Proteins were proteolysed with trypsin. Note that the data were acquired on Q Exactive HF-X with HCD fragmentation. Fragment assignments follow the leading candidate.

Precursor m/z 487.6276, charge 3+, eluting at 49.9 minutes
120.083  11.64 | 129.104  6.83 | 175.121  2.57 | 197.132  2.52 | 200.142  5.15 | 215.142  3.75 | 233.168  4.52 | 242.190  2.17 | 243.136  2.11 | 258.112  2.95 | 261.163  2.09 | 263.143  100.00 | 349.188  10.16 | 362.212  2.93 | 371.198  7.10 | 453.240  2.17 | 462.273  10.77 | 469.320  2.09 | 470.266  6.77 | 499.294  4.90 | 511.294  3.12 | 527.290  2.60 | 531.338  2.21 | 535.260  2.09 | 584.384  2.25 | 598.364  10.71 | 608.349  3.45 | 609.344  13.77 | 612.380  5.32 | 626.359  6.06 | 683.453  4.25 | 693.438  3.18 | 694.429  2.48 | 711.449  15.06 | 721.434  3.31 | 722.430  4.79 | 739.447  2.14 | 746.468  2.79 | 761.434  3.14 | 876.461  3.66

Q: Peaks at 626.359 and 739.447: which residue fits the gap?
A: A gap of 113.088 fits leucine or isoleucine (L/I), residue mass 113.084.

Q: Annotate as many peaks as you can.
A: 175.121 = y1+ +R; 349.188 = y3+ +SS; 462.273 = y4+ +I; 609.344 = y5+ +F; 722.430 = y6+ +L; 243.136 = b2+ +EI; 626.359 = b6+; 739.447 = b7+ +I; 511.294 = b5-H2O+; 608.349 = b6-H2O+; 721.434 = b7-H2O+; 215.142 = a2+; 598.364 = a6+; 711.449 = a7+; 584.384 = int. PILFI; 120.083 = imm. F

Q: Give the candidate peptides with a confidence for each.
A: EISKAPILFISSR
Chance of being right: 99%
Also possible: none in contention